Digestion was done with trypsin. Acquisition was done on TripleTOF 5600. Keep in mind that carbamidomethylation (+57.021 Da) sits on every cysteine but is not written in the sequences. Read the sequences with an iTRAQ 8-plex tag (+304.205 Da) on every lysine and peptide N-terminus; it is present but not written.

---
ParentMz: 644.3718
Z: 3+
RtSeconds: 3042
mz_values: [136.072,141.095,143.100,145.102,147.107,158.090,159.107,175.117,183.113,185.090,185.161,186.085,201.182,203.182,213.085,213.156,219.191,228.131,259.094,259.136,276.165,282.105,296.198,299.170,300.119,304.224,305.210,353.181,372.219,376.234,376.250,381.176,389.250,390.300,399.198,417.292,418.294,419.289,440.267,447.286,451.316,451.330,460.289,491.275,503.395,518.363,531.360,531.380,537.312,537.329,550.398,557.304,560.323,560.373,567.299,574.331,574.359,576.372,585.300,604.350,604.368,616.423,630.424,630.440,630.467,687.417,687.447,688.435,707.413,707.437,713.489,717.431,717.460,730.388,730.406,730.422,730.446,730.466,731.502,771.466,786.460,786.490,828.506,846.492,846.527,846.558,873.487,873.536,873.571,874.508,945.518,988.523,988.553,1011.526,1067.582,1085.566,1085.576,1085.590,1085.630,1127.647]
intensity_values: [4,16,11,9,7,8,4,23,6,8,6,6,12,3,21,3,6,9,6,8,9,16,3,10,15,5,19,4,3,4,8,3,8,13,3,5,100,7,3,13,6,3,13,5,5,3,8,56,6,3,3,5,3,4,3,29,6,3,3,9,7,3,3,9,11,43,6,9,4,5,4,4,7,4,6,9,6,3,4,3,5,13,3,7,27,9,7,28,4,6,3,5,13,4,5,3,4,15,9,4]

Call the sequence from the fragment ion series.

The precursor appears at m/z 644.3718 with charge 3+; its neutral mass is 1930.094 Da.

With water plus a proton (19.018) as the starting point, the y ladder from the C-terminus reads:
y1 175.117: +156.099 = R
y2 276.165: +101.048 = T
y3 389.250: +113.085 = L/I
y4 460.289: +71.039 = A
y5 574.331: +114.042 = N
y6 687.417: +113.086 = L/I
y7 786.490: +99.073 = V
y9 988.553: +202.063 = a gap that may be A + M, or D + S (this step gives no order)
y10 1085.590: +97.037 = P
Remainder from the last y ion to MH+: 845.51 = a gap, left open

b-ion ladder, read starting at the N-terminus, from a single proton (1.007):
b1 418.294: +417.287 = L/I with the terminal +304.21
b2 531.380: +113.086 = L/I
b3 630.440: +99.060 = V
b4 731.502: +101.062 = T
b5 846.527: +115.025 = D

These steps get as far as LLVTDP(202.063 Da)VLNALTR, leaving the gaps open. L stands for leucine or isoleucine, which have the same mass.

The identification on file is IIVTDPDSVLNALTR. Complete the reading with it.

202.063: DS, 202.059 by calculation
Peptide mass: 1930.104 Da (calculated).

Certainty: 0.99
Assigned peaks:
175.117,y1
276.165,y2
389.250,y3
460.289,y4
574.331,y5
687.417,y6
786.490,y7
988.553,y9
1085.590,y10
418.294,b1
531.380,b2
630.440,b3
731.502,b4
846.527,b5
158.090,y1-NH3
259.136,y2-NH3
372.219,y3-NH3
557.304,y5-NH3
1067.582,y10-H2O
713.489,b4-H2O
828.506,b5-H2O
1127.647,b8-H2O
390.300,a1
503.395,a2
185.090,internal DP-CO
186.085,internal NA
213.085,internal DP
299.170,internal LNA
300.119,internal PDS